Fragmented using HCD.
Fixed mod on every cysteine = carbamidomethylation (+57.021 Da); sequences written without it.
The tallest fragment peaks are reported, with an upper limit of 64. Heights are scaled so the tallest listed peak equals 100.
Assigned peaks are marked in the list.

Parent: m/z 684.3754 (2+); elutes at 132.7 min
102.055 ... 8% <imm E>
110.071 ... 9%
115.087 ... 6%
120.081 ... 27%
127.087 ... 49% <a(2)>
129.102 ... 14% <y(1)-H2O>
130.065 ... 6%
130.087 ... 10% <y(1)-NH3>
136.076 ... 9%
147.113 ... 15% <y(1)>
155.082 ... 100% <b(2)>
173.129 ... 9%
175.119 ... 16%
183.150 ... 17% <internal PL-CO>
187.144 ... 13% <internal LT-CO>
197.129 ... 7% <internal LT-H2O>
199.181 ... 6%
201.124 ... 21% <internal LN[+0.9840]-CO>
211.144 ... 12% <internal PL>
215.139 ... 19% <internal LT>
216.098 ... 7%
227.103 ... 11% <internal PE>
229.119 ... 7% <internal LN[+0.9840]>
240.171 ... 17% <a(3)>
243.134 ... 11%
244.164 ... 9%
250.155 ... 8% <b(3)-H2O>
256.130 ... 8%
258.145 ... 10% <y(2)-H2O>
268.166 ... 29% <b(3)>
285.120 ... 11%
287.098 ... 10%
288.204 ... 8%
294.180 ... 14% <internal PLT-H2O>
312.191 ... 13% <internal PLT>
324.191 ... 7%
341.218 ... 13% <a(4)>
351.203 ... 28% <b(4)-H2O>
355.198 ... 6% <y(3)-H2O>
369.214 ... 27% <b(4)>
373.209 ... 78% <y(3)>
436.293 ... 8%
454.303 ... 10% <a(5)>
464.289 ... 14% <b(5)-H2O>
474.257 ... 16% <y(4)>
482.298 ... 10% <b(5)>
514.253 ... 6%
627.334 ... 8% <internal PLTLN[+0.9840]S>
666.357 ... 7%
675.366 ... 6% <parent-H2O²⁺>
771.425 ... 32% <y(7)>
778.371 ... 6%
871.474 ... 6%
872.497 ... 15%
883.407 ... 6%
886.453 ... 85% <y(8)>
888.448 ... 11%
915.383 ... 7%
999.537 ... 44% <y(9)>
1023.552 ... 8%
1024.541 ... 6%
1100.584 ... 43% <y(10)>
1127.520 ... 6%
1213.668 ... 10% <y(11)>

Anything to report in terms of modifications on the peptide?
Yes, the peptide is modified: deamidation on N6.

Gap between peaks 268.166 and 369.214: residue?
Difference 101.048, in line with threonine (T) (residue mass 101.048).

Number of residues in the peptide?
Residue count: 13.

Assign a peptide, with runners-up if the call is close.
* GPLTLN[+0.9840]SPLTPEK (almost certain)

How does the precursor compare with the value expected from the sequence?
The m/z should be 684.3745 in theory, so the error is +1.4 ppm.